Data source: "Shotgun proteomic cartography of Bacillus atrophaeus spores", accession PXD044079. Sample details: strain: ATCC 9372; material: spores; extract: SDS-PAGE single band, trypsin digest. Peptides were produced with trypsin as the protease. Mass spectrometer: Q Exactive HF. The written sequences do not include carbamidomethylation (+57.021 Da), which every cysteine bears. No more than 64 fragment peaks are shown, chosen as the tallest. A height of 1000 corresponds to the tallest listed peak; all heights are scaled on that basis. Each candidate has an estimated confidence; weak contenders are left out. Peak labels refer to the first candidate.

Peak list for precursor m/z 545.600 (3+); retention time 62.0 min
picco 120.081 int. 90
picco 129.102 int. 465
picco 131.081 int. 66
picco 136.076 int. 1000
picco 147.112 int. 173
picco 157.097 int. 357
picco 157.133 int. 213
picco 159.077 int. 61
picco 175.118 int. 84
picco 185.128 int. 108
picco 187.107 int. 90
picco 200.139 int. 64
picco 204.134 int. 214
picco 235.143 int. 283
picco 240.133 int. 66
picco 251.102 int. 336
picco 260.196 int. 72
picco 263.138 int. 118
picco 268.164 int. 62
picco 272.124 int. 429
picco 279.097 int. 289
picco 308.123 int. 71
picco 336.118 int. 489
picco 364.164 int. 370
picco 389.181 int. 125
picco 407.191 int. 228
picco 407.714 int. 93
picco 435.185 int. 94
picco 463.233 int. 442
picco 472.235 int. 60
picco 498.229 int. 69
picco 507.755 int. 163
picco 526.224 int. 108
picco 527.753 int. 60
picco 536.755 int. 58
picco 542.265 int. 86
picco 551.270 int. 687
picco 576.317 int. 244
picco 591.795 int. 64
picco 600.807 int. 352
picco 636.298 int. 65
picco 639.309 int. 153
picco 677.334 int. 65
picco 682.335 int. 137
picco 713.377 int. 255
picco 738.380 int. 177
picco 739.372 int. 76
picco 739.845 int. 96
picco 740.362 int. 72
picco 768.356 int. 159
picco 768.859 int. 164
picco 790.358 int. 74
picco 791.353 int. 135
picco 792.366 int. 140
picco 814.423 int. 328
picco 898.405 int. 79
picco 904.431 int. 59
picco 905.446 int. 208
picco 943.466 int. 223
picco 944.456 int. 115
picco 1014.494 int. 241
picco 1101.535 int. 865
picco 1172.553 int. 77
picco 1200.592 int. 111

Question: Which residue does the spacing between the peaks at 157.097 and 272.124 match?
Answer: The spacing of 115.027 matches aspartate (D), whose residue mass is 115.027.

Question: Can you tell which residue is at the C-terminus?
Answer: K, lysine.

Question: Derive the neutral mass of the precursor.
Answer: Subtract 1.00728 from the m/z and multiply the result by 3: 1633.778 Da.

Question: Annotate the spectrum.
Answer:
y1 +K: 147.112
y2 +G: 204.134
y3 +C: 364.164
y4 +V: 463.233
y5 +I: 576.317
y6 +H: 713.377
y7 +T: 814.423
y7²⁺: 407.714
y8 +E: 943.466
y8²⁺: 472.235
y9 +A: 1014.494
y9²⁺: 507.755
y10 +S: 1101.535
y10²⁺: 551.270
y11 +V: 1200.592
y11²⁺: 600.807
y12²⁺ +Y: 682.335
y13²⁺ +D: 739.845
y14²⁺ +G: 768.356
b2 +VG: 157.097
b3 +D: 272.124
b4 +Y: 435.185
b11: 1172.553
y2-NH3: 187.107
y10-H2O²⁺: 542.265
y11-H2O²⁺: 591.795
a2: 129.102
a4: 407.191
int. SA-CO: 131.081
int. SA: 159.077
int. YV-CO: 235.143
int. DY-CO: 251.102
int. YV: 263.138
int. DY: 279.097
int. GDY: 336.118
Y immonium: 136.076
y14²⁺ 13C: 768.859

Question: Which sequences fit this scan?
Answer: VGDYVSAETHIVCGK
Match confidence: 0.99

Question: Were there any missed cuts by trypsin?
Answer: There are none.

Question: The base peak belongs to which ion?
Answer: That's Y immonium at m/z 136.076, in other words the immonium ion of tyrosine.

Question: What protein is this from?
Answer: L-threonine 3-dehydrogenase (tdh, A0ABM5LWF4), residues 86 to 100.

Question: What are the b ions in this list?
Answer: b2, b3, b4 and b11.